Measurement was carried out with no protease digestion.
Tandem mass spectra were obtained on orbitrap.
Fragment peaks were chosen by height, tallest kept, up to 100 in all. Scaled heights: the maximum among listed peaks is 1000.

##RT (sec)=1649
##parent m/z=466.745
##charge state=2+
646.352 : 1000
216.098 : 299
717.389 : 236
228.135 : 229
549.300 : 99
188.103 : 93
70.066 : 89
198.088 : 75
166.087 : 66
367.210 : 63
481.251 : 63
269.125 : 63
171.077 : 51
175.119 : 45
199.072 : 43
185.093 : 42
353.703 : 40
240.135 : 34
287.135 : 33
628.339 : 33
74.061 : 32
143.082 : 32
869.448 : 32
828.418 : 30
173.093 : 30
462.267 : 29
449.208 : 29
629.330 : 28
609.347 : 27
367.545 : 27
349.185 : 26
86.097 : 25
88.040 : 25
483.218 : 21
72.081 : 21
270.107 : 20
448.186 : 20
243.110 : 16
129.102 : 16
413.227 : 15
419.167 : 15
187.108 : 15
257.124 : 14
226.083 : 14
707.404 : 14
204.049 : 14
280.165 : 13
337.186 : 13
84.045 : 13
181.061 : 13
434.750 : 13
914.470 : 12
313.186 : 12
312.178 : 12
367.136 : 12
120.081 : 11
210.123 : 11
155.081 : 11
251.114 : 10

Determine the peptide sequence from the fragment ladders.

For the precursor at m/z 466.745 in charge state 2+, the neutral mass is 931.475 Da.

In the y series, reading runs from the C-terminus and begins at water plus a proton (19.018):
y1 175.119: +156.101 = R
y3 349.185: +174.066 = a gap that could be A + C, or S + S
y4 462.267: +113.082 = L/I
y5 549.300: +87.033 = S
y6 646.352: +97.052 = P
y7 717.389: +71.037 = A
Whole peptide (MH+) minus the last y ion: 215.09 = a gap that could be N + T, or Q + S

b series, read from the N-terminus, beginning at a proton (1.007):
b2 216.098: +215.091 = a gap that could be N + T, or Q + S
b3 287.135: +71.037 = A

Sequence with mass gaps: [215.091 Da]APSL[174.066 Da]R. I and L are not distinguished.

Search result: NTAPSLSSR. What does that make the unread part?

215.091 Da is NT, whose residues add up to 215.091.
174.066 Da is SS, whose residues add up to 174.064.
The peptide's calculated mass is 931.472 Da.

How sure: 0.99
Fragment ions:
70.066	immonium P
74.061	immonium T
86.097	immonium L/I
155.081	int TA-H2O
173.093	int TA
175.119	y1
185.093	int PS
188.103	a2
198.088	b2-H2O
199.072	b2-NH3
216.098	b2
269.125	b3-H2O
270.107	b3-NH3
287.135	b3
349.185	y3
462.267	y4
549.300	y5
628.339	y6-H2O
629.330	y6-NH3
646.352	y6
717.389	y7